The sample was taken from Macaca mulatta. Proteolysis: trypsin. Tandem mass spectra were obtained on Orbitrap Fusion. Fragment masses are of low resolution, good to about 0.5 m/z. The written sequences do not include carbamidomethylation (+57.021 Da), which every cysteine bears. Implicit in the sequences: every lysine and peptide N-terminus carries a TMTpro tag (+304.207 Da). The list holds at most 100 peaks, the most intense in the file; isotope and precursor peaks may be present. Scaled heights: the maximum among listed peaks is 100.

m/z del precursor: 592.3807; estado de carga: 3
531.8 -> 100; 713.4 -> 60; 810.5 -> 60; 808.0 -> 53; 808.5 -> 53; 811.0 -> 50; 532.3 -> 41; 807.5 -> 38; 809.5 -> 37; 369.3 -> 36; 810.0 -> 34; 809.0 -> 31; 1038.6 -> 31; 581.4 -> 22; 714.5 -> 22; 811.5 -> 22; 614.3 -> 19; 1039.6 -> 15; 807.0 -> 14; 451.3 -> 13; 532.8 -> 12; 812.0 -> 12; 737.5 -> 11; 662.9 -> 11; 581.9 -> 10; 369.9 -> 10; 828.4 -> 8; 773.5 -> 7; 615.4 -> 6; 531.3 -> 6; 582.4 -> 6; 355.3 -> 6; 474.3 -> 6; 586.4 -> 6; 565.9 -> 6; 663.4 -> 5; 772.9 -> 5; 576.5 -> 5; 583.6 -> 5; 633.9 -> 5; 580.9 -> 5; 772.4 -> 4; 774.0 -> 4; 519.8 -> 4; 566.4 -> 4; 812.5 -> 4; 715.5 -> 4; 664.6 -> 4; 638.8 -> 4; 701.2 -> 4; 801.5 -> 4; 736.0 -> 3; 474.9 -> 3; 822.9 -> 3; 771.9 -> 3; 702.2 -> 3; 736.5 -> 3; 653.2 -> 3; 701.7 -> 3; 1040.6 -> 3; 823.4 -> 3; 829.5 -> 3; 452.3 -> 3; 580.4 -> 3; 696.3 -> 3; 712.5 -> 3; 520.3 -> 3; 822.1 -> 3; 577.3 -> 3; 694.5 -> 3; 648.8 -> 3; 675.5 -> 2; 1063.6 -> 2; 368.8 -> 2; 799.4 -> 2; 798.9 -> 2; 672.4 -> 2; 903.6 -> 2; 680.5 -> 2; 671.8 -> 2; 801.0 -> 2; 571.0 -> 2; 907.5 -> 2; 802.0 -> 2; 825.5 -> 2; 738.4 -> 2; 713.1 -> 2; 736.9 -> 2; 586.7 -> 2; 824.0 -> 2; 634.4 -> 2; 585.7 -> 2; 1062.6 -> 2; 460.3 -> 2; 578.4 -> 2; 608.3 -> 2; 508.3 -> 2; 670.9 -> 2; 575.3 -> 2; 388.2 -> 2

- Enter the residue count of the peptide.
  Peptide length = 7 residues.

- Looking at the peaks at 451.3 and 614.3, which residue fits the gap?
  The two peaks differ by 163.0; this matches tyrosine (Y), residue mass 163.1.

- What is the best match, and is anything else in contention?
  KPLDVYK (95%)

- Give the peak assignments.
  369.3 = b1(2+), 451.3 = y1, 452.3 = y1 M+1, 519.8 = y6(2+), 531.8 = b4(2+), 581.4 = b5(2+), 614.3 = y2, 615.4 = y2 M+1, 662.9 = b6(2+), 713.4 = y3, 714.5 = y3 M+1, 737.5 = b1, 738.4 = b1 M+1, 828.4 = y4, 829.5 = y4 M+1, 1038.6 = y6, 1039.6 = y6 M+1, 1062.6 = b4

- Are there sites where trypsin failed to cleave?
  Missed sites: 0.

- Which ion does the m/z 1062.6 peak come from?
  What appears at m/z 1062.6 is b4, namely the first 4 residues (KPLD), charge 1+.

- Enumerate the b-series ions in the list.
  b1, b4, b5 and b6.